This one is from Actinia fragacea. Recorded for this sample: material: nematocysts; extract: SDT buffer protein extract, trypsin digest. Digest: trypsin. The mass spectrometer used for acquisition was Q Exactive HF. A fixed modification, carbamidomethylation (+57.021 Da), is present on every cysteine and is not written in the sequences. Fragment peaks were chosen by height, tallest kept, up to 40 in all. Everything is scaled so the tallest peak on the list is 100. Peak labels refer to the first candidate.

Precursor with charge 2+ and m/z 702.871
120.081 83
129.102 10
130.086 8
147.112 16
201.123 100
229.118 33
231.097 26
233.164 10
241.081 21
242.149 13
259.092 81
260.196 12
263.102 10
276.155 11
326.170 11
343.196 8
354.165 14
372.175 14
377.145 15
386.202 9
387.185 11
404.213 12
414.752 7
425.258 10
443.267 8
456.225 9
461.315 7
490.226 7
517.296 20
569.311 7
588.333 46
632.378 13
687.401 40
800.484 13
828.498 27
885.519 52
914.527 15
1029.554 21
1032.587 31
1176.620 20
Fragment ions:
mz,ion
147.11,y1+ +K
276.16,y2+ +E
404.21,y3+ +Q
517.30,y4+ +L
588.33,y5+ +A
687.40,y6+ +V
800.48,y7+ +L
914.53,y8+ +N
1029.55,y9+ +D
1176.62,y10+ +F
229.12,b2+ +DI
129.10,y1-H2O+
130.09,y1-NH3+
386.20,y3-H2O+
387.19,y3-NH3+
201.12,a2+
242.15,internal LQ
263.10,internal FD
377.15,internal FDN
490.23,internal IFDN
120.08,immonium F
Call: DIFDNLVALQEK 0.99
Modifications: none
Share of listed intensity explained: 58%
Cleavages seen: 10 of 11
From protein: Thimet oligopeptidase-like (LOC116297513, A0A6P8HZ08)
Protein positions: 104-115
Measured neutral mass: 1403.727 Da
Residues whose order the peaks leave open: D1-I2
Likely co-fragmented peptide: EEIFGPVMQILK/2 at m/z 702.38, with b2+ 259.09, y2+ 260.20, b3+ 372.18, y5+ 632.38, y7+ 828.50, y8+ 885.52, y9+ 1032.59